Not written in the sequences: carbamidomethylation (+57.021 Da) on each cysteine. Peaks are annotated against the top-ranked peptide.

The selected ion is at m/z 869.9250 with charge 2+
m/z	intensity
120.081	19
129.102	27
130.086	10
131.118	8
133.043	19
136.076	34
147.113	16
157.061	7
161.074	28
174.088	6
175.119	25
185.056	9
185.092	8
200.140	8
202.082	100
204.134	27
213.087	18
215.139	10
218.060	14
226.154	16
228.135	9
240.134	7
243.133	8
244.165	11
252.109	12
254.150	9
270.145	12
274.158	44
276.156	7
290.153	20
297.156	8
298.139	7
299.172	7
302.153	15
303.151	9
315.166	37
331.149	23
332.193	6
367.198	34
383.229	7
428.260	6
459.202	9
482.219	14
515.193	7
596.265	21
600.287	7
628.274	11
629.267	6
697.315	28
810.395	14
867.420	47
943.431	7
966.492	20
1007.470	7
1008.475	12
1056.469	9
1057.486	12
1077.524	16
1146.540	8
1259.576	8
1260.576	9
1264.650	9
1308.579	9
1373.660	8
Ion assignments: y1 (147.113), y2 (204.134), y3 (367.198), y4 (482.219), y5 (596.265), y6 (697.315), y7 (810.395), y8 (867.420), y9 (966.492), y12 (1264.650), b2 (202.082), b3 (315.166), y1-H2O (129.102), y1-NH3 (130.086), y10-NH3 (1077.524), b2-NH3 (185.056), b3-H2O (297.156), b3-NH3 (298.139), b5-NH3 (515.193), b6-NH3 (628.274), a2 (174.088), internal NL-CO (200.140), internal LT (215.139), internal CG (218.060), internal NL (228.135), internal GLQ (299.172), internal CGLQ (459.202), imm. C(cam) (133.043), imm. Y (136.076)
Possible identities:
1. SNLCGLQVGLTNDYGK (prob. 0.99)
Modified residues: only the fixed ones
Chemical formula: C73H119N21O26S
Monoisotopic mass: 1737.8356 Da
Mass error: -0.1 ppm
Source protein: Acetyltransferase, GNAT family (TDE_0222, Q73R69)
Position in protein: 112-127
Species: Treponema denticola
Stretches of unproven order: S1-N2, G5-Q7

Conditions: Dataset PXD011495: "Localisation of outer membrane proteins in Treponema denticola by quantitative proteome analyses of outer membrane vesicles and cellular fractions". Source organism: Treponema denticola ATCC 35405. Label-free proteomics of Treponema denticola outer membrane vesicles and cellular fractions to localise outer membrane proteins and lipoproteins. Whole cell samples are compared with other fractions across replicates. Sample details: strain: ATCC 35405. Proteolytic enzyme: trypsin. Source instrument: Q Exactive.